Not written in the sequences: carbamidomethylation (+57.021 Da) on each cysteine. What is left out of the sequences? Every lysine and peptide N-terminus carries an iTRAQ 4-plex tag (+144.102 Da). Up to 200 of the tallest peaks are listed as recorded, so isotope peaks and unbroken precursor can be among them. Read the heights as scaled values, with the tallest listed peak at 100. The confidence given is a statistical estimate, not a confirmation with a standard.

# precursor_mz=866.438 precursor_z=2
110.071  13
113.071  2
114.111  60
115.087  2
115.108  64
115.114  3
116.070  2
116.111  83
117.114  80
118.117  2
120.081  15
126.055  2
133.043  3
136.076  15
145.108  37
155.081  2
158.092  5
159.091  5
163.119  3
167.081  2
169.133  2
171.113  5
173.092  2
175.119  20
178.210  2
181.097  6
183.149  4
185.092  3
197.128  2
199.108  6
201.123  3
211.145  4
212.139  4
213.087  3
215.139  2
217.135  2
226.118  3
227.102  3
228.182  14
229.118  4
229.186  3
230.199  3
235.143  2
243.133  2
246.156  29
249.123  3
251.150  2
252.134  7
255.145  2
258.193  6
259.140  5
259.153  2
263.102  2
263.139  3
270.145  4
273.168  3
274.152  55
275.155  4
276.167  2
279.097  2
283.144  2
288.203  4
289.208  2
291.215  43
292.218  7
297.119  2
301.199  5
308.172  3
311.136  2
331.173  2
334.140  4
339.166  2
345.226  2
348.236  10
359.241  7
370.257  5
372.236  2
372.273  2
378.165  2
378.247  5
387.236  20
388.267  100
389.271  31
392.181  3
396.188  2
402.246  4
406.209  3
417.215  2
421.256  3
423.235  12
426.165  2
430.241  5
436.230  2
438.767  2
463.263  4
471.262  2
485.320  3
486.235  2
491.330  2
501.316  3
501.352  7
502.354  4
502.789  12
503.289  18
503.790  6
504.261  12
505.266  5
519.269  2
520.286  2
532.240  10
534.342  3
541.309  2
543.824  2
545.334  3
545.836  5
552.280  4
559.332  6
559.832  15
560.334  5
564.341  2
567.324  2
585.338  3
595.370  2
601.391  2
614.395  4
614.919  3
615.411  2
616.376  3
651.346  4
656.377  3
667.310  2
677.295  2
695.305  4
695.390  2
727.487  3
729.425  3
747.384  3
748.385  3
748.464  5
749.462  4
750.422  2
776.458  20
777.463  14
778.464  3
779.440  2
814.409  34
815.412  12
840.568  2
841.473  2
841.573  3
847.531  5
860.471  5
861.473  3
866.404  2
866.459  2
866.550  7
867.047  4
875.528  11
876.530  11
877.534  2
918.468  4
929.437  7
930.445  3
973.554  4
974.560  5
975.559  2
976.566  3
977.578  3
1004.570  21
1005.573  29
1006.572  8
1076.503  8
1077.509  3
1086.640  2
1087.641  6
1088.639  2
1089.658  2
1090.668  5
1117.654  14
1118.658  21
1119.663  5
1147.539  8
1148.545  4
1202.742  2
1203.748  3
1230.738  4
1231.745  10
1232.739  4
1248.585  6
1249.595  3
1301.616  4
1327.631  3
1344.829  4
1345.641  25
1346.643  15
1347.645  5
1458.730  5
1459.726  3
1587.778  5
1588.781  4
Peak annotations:
* 175.12 = y1 +R
* 276.17 = y2 +T
* 423.24 = y3 +F
* 552.28 = y4 +E
* 651.35 = y5 +V
* 814.41 = y6 +Y
* 929.44 = y7 +D
* 1076.50 = y8 +F
* 1147.54 = y9 +A
* 1248.59 = y10 +T
* 1345.64 = y11 +P
* 1458.73 = y12 +L
* 274.15 = b1 +E
* 387.24 = b2 +L
* 585.34 = b4 +PT
* 656.38 = b5 +A
* 918.47 = b7 +FD
* 158.09 = y1-17
* 259.14 = y2-17
* 406.21 = y3-17
* 1327.63 = y11-18
* 567.32 = b4-18
* 246.16 = a1
* 359.24 = a2
* 252.13 = int(PTA-18)
* 270.15 = int(PTA)
* 334.14 = int(AFD)
* 378.17 = int(DYV)
* 392.18 = int(YVE)
* 417.22 = int(PTAF)
* 426.17 = int(FDY)
* 532.24 = int(PTAFD)
* 695.31 = int(PTAFDY)
* 120.08 = imm F
* 136.08 = imm Y
* 145.11 = tag ion
* 114.11 = reporter ion
* 115.11 = reporter ion
* 115.11 = reporter ion
* 116.11 = reporter ion
* 117.11 = reporter ion
* 118.12 = reporter ion 13C
* 275.16 = b1 13C
* 815.41 = y6 13C
* 930.45 = y7 13C
* 1077.51 = y8 13C
* 1148.55 = y9 13C
* 1249.60 = y10 13C
* 1346.64 = y11 13C
* 1347.65 = y11 13C2
* 1459.73 = y12 13C
Candidate peptides:
  ELPTAFDYVEFTR - 99%
Mods: only the fixed ones; Explained intensity: 46%; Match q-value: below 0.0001; Order not fixed by the main ion series: none

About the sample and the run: Source species: Mus musculus. Experimental condition: material: sperm; itraq mix: Cmtm4 knockout and wild type. Protease: trypsin. Spectrometer: Q Exactive.